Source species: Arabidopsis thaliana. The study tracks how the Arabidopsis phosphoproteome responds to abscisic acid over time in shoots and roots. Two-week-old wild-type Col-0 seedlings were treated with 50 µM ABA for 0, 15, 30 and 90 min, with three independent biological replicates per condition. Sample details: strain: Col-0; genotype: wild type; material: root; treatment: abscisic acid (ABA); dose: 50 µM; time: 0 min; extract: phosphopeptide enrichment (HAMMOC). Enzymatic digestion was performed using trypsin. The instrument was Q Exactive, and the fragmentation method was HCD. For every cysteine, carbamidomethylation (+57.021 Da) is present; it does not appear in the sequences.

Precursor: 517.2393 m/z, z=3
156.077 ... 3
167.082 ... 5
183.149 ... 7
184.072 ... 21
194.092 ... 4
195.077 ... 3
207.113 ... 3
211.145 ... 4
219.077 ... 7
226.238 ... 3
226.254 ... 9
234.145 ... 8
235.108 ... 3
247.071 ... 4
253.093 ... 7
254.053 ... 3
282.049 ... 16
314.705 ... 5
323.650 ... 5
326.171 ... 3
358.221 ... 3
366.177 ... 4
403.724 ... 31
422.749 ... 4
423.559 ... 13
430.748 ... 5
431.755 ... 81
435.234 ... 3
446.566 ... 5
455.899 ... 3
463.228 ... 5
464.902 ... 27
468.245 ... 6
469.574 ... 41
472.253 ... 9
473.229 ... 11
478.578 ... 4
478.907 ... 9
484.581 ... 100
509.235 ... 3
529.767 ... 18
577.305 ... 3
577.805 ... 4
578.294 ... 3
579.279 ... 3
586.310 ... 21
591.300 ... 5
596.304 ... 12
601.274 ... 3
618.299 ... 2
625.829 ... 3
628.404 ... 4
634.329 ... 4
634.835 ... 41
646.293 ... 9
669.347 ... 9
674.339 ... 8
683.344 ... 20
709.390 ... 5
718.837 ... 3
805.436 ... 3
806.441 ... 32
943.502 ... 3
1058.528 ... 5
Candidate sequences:
  NS(ph)PIDHPLQSFSK (99%)
Modifications: phosphorylation on S2
Error: -0.8 ppm
Share of listed intensity explained: 59%
Peak annotations: 183.149 = int. PI-CO; 184.072 = b2-H3PO4; 207.113 = int. SF-CO; 211.145 = int. PI; 234.145 = y2; 235.108 = int. SF; 253.093 = int. DH; 254.053 = a2; 282.049 = b2; 323.650 = b6-H3PO4^2; 326.171 = int. PID; 366.177 = int. IDH; 403.724 = y7^2; 423.559 = y11^3; 463.228 = int. PIDH; 468.245 = y4; 472.253 = y8^2; 484.581 = precursor-H3PO4^3; 509.235 = b5-H3PO4; 529.767 = y9^2; 577.305 = y10-H2O^2; 577.805 = y10-H2O^2+i; 578.294 = y5-H2O; 579.279 = y5-NH3; 586.310 = y10^2; 596.304 = y5; 625.829 = y11-H2O^2; 634.835 = y11^2; 646.293 = b6-H3PO4; 669.347 = y12-H3PO4^2; 709.390 = y6; 806.441 = y7; 943.502 = y8; 1058.528 = y9